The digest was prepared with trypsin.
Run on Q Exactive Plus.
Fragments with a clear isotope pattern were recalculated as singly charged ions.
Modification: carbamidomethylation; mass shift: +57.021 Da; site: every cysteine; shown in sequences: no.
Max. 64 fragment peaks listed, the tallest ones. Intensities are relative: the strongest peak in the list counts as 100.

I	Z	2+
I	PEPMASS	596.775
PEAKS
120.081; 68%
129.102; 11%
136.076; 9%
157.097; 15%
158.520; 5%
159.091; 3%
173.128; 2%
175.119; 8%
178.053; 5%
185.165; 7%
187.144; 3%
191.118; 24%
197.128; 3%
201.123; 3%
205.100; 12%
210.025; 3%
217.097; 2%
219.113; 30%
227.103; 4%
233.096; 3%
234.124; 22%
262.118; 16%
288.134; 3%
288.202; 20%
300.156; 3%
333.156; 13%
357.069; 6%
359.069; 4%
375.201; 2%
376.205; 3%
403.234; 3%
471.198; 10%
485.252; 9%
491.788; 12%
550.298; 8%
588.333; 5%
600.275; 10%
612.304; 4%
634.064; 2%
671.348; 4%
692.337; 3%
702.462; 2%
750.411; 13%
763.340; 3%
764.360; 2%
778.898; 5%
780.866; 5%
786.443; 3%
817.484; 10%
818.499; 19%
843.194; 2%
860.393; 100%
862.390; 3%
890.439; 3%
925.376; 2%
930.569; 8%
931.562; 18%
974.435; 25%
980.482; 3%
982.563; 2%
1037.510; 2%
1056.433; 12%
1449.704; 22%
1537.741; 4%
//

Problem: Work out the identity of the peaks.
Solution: [(175.119, "y1"), (485.252, "y3"), (600.275, "y4"), (763.340, "y5"), (860.393, "y6"), (974.435, "y7"), (219.113, "b2"), (333.156, "b3"), (191.118, "a2"), (120.081, "immonium F"), (136.076, "immonium Y")]

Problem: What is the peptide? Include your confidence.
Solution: {"FANPYDFYR": "99%"}

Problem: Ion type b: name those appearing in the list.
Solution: b2 and b3.

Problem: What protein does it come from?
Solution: Bifunctional protein Aas (aas, Q8X6J8), residues 472 to 480.

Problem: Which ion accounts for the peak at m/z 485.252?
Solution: Identity of m/z 485.252: y3 - the last 3 residues (FYR), charge 1+.